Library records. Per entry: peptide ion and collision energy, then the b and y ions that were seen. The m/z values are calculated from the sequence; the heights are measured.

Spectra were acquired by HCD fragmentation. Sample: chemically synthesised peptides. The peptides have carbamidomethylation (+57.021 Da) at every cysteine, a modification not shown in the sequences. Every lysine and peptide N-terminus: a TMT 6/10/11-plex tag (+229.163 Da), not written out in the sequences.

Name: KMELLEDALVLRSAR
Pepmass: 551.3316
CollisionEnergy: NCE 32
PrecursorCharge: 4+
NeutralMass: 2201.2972
mass: [175.119, 294.218, 333.188, 351.224, 359.738, 424.259, 443.285, 480.801, 489.289, 500.799, 537.343, 565.320, 601.865, 621.862, 624.046, 653.057, 659.378, 676.736, 678.404, 694.897, 701.442, 718.469, 742.925, 751.439, 800.973, 808.445, 857.515]
ab: [10, 7, 4, 1, 4, 16, 94, 10, 1, 9, 16, 4, 12, 7, 5, 3, 100, 14, 14, 38, 1, 2, 5, 19, 3, 7, 1]
ann: ["y(1)+", "b(1)++", "y(3)+", "y(6)++", "b(2)++", "b(3)++", "y(8)++", "b(4)++", "y(4)+", "y(9)++", "b(5)++", "y(10)++", "b(6)++", "y(11)++", "b(12)+++", "b(13)+++", "b(7)++", "b(14)+++", "y(12)++", "b(8)++", "y(6)+", "b(2)+", "y(13)++", "b(9)++", "b(10)++", "y(14)++", "b(11)++"]

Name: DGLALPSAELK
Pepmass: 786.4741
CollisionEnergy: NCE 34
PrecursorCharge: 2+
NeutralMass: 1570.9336
mass: [345.197, 376.276, 402.219, 437.266, 489.360, 515.303, 586.340, 618.402, 689.440, 699.424, 776.472, 796.477, 873.524, 883.509, 954.546, 986.608, 1057.646, 1083.588, 1170.729, 1196.672, 1227.751]
ab: [26, 36, 16, 3, 29, 43, 99, 10, 8, 91, 8, 2, 100, 3, 3, 13, 12, 7, 2, 3, 6]
ann: ["b(1)+", "y(1)+", "b(2)+", "y(6)++", "y(2)+", "b(3)+", "b(4)+", "y(3)+", "y(4)+", "b(5)+", "y(5)+", "b(6)+", "y(6)+", "b(7)+", "b(8)+", "y(7)+", "y(8)+", "b(9)+", "y(9)+", "b(10)+", "y(10)+"]

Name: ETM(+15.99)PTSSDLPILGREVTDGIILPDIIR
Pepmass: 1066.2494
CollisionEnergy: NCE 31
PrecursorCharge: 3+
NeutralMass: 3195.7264
mass: [175.119, 359.213, 401.287, 460.260, 607.296, 613.367, 726.451, 833.978, 839.535, 872.461, 890.520, 936.982, 986.517, 995.588, 1009.640, 1037.040, 1052.130, 1094.554, 1109.644, 1123.065, 1124.667, 1153.160, 1179.607, 1196.676, 1207.571, 1225.715, 1236.149, 1292.691, 1295.726, 1369.244, 1398.731, 1417.708, 1419.768, 1453.826, 1511.815]
ab: [12, 10, 31, 6, 13, 7, 4, 3, 4, 3, 3, 1, 3, 7, 66, 3, 100, 76, 3, 1, 4, 4, 7, 6, 6, 6, 7, 13, 31, 3, 13, 3, 6, 3, 4]
ann: ["y(1)+", "b(1)+", "y(3)+", "b(2)+", "b(3)+", "y(5)+", "y(6)+", "y(15)++", "y(7)+", "b(14)++", "y(16)++", "b(15)++", "b(16)++", "y(18)++", "y(9)+", "b(17)++", "y(19)++", "b(18)++", "y(20)++", "b(19)++", "y(10)+", "y(21)++", "b(20)++", "y(22)++", "b(9)+", "y(11)+", "b(21)++", "b(22)++", "y(24)++", "y(25)++", "b(24)++", "b(11)+", "y(26)++", "y(13)+", "b(26)++"]

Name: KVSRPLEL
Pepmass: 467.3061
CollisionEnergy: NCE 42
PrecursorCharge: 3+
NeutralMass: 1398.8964
mass: [132.102, 261.145, 294.218, 343.752, 387.268, 465.318, 471.281, 627.382, 714.414, 813.483]
ab: [48, 9, 52, 100, 70, 9, 17, 9, 17, 22]
ann: ["y(1)+", "y(2)+", "b(1)++", "b(2)++", "b(3)++", "b(4)++", "y(4)+", "y(5)+", "y(6)+", "y(7)+"]

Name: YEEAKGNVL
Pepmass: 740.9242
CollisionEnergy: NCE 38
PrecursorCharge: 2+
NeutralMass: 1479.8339
mass: [231.170, 393.234, 522.276, 540.310, 568.821, 625.843, 651.319, 675.377, 722.356, 759.493, 830.530, 959.572, 1088.615]
ab: [12, 27, 31, 21, 8, 100, 28, 26, 16, 17, 22, 13, 17]
ann: ["y(2)+", "b(1)+", "b(2)+", "b(5)++", "b(6)++", "b(7)++", "b(3)+", "b(8)++", "b(4)+", "y(5)+", "y(6)+", "y(7)+", "y(8)+"]

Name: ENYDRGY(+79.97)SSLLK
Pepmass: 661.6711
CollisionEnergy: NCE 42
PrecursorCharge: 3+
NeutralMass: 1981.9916
mass: [359.213, 376.276, 454.227, 473.256, 482.738, 489.360, 602.444, 604.253, 616.834, 636.319, 647.769, 689.476, 691.285, 747.827, 751.346, 755.879, 776.508, 804.369, 907.447, 1076.559]
ab: [29, 100, 16, 29, 4, 66, 20, 4, 17, 16, 2, 18, 3, 7, 42, 4, 16, 5, 3, 10]
ann: ["b(1)+", "y(1)+", "b(5)++", "b(2)+", "b(6)++", "y(2)+", "y(3)+", "b(7)++", "y(8)++", "b(3)+", "b(8)++", "y(4)+", "b(9)++", "b(10)++", "b(4)+", "y(10)++", "y(5)+", "b(11)++", "b(5)+", "y(7)+"]

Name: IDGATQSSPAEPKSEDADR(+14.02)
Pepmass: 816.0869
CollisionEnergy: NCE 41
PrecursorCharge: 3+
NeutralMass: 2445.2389
mass: [189.135, 304.162, 343.254, 375.199, 458.281, 490.226, 515.303, 580.809, 586.340, 619.268, 645.330, 687.387, 706.300, 729.375, 772.891, 815.446, 902.478, 989.510, 1036.531, 1086.563, 1129.563, 1157.600, 1160.611, 1286.643, 1289.653, 1360.691, 1457.743, 1631.807]
ab: [100, 4, 24, 67, 53, 10, 21, 25, 38, 3, 3, 21, 7, 7, 1, 12, 10, 12, 1, 5, 3, 3, 11, 5, 2, 1, 4, 2]
ann: ["y(1)+", "y(2)+", "b(1)+", "y(3)+", "b(2)+", "y(4)+", "b(3)+", "y(8)++", "b(4)+", "y(5)+", "y(9)++", "b(5)+", "y(6)+", "y(11)++", "y(12)++", "b(6)+", "b(7)+", "b(8)+", "b(16)++", "b(9)+", "b(18)++", "b(10)+", "y(8)+", "b(11)+", "y(9)+", "y(10)+", "y(11)+", "y(13)+"]

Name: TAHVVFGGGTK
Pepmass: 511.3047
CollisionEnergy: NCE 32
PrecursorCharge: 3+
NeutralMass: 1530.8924
mass: [270.161, 319.695, 331.218, 369.229, 376.276, 398.232, 402.255, 442.763, 471.274, 477.323, 499.785, 534.345, 539.314, 591.366, 638.382, 648.388, 737.451, 795.456, 894.525]
ab: [89, 100, 1, 41, 12, 4, 13, 5, 3, 7, 1, 10, 67, 22, 19, 55, 7, 51, 9]
ann: ["b(3)++", "b(4)++", "b(1)+", "b(5)++", "y(1)+", "y(6)++", "b(2)+", "b(6)++", "b(7)++", "y(2)+", "b(8)++", "y(3)+", "b(3)+", "y(4)+", "b(4)+", "y(5)+", "b(5)+", "y(6)+", "y(7)+"]

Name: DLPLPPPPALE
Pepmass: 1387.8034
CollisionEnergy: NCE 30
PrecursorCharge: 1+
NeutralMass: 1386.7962
mass: [345.197, 429.234, 458.281, 526.287, 555.334, 623.340, 668.418, 720.393, 765.471, 862.524, 930.529, 1043.614, 1127.666, 1240.750]
ab: [2, 1, 10, 15, 4, 12, 46, 100, 16, 5, 3, 2, 2, 5]
ann: ["b(1)+", "y(4)+", "b(2)+", "y(5)+", "b(3)+", "y(6)+", "b(4)+", "y(7)+", "b(5)+", "b(6)+", "y(9)+", "y(10)+", "b(9)+", "b(10)+"]